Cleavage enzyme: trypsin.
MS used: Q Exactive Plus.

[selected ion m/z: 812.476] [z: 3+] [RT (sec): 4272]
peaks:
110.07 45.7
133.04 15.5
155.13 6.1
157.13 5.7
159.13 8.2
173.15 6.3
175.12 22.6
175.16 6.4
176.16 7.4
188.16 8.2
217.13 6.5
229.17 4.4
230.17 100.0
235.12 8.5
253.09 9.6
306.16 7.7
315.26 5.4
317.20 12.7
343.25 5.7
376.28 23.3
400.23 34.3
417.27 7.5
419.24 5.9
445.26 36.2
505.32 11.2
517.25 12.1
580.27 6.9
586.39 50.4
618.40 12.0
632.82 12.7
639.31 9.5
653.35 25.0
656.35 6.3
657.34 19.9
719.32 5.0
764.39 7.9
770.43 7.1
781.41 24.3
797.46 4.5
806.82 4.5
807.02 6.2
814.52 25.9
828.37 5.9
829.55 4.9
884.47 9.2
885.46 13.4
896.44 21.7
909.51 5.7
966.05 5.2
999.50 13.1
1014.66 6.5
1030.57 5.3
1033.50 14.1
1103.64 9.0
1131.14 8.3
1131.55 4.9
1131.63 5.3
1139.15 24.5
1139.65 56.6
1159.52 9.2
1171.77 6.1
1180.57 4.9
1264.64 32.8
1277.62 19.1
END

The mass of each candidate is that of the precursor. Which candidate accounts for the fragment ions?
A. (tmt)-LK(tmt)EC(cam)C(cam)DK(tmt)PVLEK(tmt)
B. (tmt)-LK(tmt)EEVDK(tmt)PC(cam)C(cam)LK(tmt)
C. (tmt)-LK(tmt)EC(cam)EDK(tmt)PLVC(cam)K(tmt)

Answer: A, (tmt)-LK(tmt)EC(cam)C(cam)DK(tmt)PVLEK(tmt).

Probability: 0.99
Ions assigned:
Imm-C(cam)	133.04
tag ion	230.17
a1	315.26
b1	343.25
y1	376.28
y2	505.32
y6++	586.39
y3	618.40
b6++	632.82
y5	814.52
b3	829.55
b9++	909.51
b10++	966.05
b11++	1030.57
y6	1171.77
b6	1264.64